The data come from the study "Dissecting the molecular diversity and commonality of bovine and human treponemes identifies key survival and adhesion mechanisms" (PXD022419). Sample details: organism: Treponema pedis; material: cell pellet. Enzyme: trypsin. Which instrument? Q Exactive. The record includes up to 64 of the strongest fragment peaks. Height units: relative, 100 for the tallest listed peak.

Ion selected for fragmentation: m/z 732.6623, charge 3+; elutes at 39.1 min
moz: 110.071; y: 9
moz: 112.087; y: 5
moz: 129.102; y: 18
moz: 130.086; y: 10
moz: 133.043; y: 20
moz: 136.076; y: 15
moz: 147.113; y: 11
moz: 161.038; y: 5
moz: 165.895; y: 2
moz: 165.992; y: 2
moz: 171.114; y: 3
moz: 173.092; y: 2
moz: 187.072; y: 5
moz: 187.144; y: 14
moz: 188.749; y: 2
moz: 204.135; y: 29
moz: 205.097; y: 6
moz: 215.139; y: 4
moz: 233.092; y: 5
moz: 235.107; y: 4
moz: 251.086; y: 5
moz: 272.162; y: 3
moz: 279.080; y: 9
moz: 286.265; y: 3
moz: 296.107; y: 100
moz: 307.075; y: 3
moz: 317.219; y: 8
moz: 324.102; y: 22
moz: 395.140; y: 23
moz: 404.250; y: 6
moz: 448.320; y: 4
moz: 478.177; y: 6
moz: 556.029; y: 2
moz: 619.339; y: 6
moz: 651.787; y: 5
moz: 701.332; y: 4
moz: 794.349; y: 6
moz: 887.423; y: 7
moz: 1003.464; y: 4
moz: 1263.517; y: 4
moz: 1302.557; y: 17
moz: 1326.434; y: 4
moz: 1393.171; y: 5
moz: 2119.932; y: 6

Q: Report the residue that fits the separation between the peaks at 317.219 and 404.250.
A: Observed difference: 87.031. Matching residue: serine (S). Residue mass: 87.032.

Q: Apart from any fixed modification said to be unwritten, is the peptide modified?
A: Yes (carbamidomethylation on C1).

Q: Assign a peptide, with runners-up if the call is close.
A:
#1 C[Carbamidomethyl]YATIGEVGNEDHMNTSLGK: near certain, 99%

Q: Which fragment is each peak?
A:
ion	m/z
immonium H	110.071
y1-H2O	129.102
y1-NH3	130.086
a1	133.043
immonium Y	136.076
y1	147.113
internal IG	171.114
internal AT	173.092
internal GE	187.072
internal TI-CO	187.144
y2	204.135
internal TI	215.139
internal YA	235.107
internal TIG	272.162
a2	296.107
y3	317.219
b2	324.102
b3	395.140
y4	404.250
b4-H2O	478.177
y6	619.339
y12^2	651.787
y13^2	701.332
y15^2	794.349
y8	887.423
y12	1302.557

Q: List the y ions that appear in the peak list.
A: y1, y2, y3, y4, y6, y8, y12, y13 and y15.

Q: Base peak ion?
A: The m/z 296.107 peak is a2, meaning the first 2 residues (CY), charge 1+, minus CO.